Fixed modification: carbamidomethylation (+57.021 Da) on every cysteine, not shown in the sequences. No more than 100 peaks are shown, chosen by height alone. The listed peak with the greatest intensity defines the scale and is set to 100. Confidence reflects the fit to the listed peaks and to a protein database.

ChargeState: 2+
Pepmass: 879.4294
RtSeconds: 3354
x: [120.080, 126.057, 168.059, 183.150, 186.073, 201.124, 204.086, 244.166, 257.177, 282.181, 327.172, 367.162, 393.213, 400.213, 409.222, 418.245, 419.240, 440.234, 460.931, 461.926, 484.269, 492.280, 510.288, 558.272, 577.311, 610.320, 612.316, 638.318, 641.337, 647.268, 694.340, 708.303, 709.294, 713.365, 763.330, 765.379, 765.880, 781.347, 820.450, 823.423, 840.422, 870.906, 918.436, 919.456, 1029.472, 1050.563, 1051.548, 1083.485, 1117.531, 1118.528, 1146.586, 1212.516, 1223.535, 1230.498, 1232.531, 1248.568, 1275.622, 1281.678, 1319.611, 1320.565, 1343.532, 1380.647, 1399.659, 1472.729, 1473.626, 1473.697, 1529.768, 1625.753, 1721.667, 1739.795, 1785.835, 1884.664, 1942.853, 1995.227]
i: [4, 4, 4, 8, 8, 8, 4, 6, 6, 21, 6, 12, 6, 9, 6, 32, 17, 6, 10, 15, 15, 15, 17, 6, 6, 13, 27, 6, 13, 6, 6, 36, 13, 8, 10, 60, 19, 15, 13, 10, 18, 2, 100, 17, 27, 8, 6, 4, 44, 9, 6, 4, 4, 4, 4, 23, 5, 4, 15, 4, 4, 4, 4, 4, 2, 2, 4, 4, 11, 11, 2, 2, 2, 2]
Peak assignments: 244.166 y2 +PK | 708.303 y6 | 918.436 y8 +PI | 1117.531 y10 +AQ | 1248.568 y11 +M | 1319.611 y12 +A | 1529.768 y14 +PL | 765.379 y14 2+ | 510.288 b5 | 641.337 b6 +M | 840.422 b8 +AQ | 1050.563 b10 +PI | 610.320 y6-H3PO4 | 820.450 y8-H3PO4 | 1029.472 y9-NH3 | 492.280 b5-H2O | 919.456 b9-H2O | 201.124 a2 | 870.906 prec-NH3 2+ | 282.181 int. PLA | 612.316 int. PLAMAQ | 765.880 y14 2+ isotope | 1118.528 y10 isotope
ID: EVPLAMAQPIPEGT[Phospho]PK
ID confidence: very likely, 90%
Modified residues: phosphorylation on T14
Monoisotopic mass: 1756.8471 Da
Matched intensity: 59%
Cleavages seen: 7 of 15
Order not fixed by the main ion series: E1-V2, P3-L4, A7-Q8, P9-I10, P11-T14, P15-K16

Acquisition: Experimental condition: organism: Physcomitrella patens. Cleavage enzyme: trypsin. Instrument used: TripleTOF 5600.